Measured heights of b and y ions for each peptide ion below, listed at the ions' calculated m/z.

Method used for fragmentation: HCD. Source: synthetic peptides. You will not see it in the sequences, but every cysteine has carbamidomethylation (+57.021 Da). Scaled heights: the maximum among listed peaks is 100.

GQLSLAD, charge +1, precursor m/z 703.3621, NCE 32
134.045 2 y1
186.087 100 b2
205.082 22 y2
299.171 38 b3
318.166 7 y3
386.203 29 b4
405.198 7 y4
499.287 10 b5
518.282 6 y5
570.325 7 b6

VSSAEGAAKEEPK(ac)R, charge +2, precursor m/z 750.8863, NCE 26
175.119 20 y1
187.108 5 b2
345.177 8 b4
442.277 86 y3
474.219 9 b5
514.280 47 y9^2+
571.320 49 y4
578.801 44 y10^2+
602.278 12 b7
614.320 32 y11^2+
657.836 79 y12^2+
673.315 10 b8
700.362 79 y5
701.352 92 y13^2+
828.457 78 y6
899.495 71 y7
930.453 32 b10
970.532 31 y8
1027.553 100 y9
1059.495 60 b11
1156.596 49 y10
1227.633 9 y11
1326.654 11 b13

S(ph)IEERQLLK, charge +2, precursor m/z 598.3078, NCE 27
147.113 100 y1
260.197 64 y2
373.281 10 y3
393.745 33 y6^2+
458.267 63 y7^2+
514.809 83 y8^2+
657.441 21 y5
786.483 35 y6
823.335 14 b6
915.526 31 y7
936.419 35 b7
1049.503 51 b8

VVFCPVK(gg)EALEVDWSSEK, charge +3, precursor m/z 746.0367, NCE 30
147.113 5 y1
199.144 46 b2
276.155 4 y2
346.213 12 b3
363.187 9 y3
450.219 15 y4
506.243 8 b4
603.296 2 b5
629.337 1 b10^2+
636.299 24 y5
702.364 4 b6
751.326 32 y6
767.873 13 y12^2+
817.407 4 y13^2+
850.394 31 y7
865.933 100 y14^2+
944.502 1 b7
945.949 19 y15^2+
979.437 33 y8
1019.483 11 y16^2+
1069.017 2 y17^2+
1073.545 1 b8
1092.521 21 y9
1144.582 3 b9
1163.558 15 y10
1292.600 14 y11
1534.738 5 y12
1633.807 1 y13
1730.859 4 y14

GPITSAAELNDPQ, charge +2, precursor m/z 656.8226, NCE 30
147.076 28 y1
155.081 7 b2
244.129 100 y2
268.166 4 b3
359.156 15 y3
369.213 7 b4
456.245 3 b5
473.199 2 y4
527.282 19 b6
586.283 5 y5
598.320 4 b7
715.326 2 y6
727.362 6 b8
840.446 3 b9
1069.516 5 b11